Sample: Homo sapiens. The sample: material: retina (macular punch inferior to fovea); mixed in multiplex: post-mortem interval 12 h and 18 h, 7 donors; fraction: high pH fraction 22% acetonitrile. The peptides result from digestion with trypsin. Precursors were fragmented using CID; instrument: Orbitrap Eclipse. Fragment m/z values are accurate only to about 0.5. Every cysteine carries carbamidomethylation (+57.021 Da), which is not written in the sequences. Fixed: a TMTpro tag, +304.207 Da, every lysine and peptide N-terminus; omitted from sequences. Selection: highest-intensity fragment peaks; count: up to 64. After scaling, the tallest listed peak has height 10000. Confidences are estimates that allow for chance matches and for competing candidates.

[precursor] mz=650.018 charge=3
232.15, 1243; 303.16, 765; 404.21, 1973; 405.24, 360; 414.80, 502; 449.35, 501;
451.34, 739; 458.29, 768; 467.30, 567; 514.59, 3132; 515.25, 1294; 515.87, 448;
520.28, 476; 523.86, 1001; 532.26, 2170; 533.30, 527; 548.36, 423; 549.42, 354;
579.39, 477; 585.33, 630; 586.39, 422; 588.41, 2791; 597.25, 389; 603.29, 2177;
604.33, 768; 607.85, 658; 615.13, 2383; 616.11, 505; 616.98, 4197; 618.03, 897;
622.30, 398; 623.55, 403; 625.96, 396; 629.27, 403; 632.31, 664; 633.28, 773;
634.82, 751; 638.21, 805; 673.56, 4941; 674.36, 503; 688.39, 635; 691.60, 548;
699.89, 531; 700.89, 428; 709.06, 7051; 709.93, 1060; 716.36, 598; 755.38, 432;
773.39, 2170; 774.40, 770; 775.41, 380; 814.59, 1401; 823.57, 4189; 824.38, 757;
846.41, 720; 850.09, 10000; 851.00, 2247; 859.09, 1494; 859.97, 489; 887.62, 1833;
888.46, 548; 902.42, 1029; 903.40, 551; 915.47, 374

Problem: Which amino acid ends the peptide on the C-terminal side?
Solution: R, arginine.

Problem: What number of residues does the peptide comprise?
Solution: Its length is 17 residues.

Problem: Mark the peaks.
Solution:
mz,ion
232.15,y2
303.16,y3
404.21,y4
405.24,y4 isotope
520.28,b2
523.86,b8^2
532.26,y5
533.30,y5 isotope
588.41,b9^2
603.29,y6
604.33,y6 isotope
616.98,b10^2
673.56,b11^2
688.39,b4
709.06,b12^2
716.36,y7
773.39,y8
774.40,y8 isotope
814.59,b14-H2O^2
823.57,b14^2
846.41,b6
850.09,b15-H2O^2
859.09,b15^2
887.62,b16^2
902.42,y9
903.40,y9 isotope
915.47,b7-H2O

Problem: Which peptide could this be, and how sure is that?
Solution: NTPASASLEGLAQTAGR - 0.99